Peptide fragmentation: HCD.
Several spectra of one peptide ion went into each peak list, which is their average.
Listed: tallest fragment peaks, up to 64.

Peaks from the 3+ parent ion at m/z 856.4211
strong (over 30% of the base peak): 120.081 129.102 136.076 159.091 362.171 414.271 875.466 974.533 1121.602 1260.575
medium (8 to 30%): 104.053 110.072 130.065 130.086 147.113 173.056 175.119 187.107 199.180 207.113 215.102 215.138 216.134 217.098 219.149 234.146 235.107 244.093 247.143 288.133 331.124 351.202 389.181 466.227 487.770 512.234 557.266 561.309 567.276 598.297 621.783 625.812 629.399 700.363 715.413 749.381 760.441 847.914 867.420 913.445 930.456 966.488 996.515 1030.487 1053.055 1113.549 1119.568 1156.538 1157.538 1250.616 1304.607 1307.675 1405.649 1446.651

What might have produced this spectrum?
DGASPDKPVYTEWFVDMSKPGIK, probability 99%

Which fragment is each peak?
104.05 imm. M, 120.08 imm. F, 129.10 y1-H2O, 130.09 y1-NH3, 136.08 imm. Y, 147.11 y1, 159.09 imm. W, 173.06 b2, 187.11 int VD-CO, 215.10 int VD, 216.13 int SK, 219.15 int FV-CO, 244.09 b3, 247.14 int FV, 331.12 b4, 362.17 int FVD, 414.27 y4, 487.77 y9++, 557.27 b11-H2O++, 561.31 y10++, 621.78 b12-H2O++, 629.40 y6, 700.36 int PDKPVY, 760.44 y7, 867.42 b9, 875.47 y8, 974.53 y9, 1030.49 b10, 1121.60 y10, 1260.58 b12, 1307.68 y11, 1446.65 b13

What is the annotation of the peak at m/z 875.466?
The signal at m/z 875.466 corresponds to y8, namely the last 8 residues (DMSKPGIK), charge 1+.

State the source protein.
Crotonobetainyl-CoA reductase (caiA, P60584), residues 171 to 193.